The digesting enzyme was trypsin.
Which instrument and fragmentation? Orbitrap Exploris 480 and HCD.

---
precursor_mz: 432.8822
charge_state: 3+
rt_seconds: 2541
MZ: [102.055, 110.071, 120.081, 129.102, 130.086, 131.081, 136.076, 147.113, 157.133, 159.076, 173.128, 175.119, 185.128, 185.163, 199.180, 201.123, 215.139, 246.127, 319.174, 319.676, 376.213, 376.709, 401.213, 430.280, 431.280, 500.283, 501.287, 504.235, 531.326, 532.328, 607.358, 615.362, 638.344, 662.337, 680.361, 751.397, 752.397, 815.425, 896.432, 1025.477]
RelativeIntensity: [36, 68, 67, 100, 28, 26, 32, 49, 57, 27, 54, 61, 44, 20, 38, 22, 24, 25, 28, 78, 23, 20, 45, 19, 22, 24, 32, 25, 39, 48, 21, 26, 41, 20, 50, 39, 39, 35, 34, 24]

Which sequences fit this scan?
{"ASIESFEEKEK": "confident"}

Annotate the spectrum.
y1-18	129.102
imm F	120.081
y1	147.113
imm E	102.055
y7	896.432
y1-17	130.086
b2	159.076
a2	131.081
y8-18^2	504.235
y8	1025.477
y5	662.337

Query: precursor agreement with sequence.
By calculation the m/z is 432.8821, which means an error of +0.2 ppm.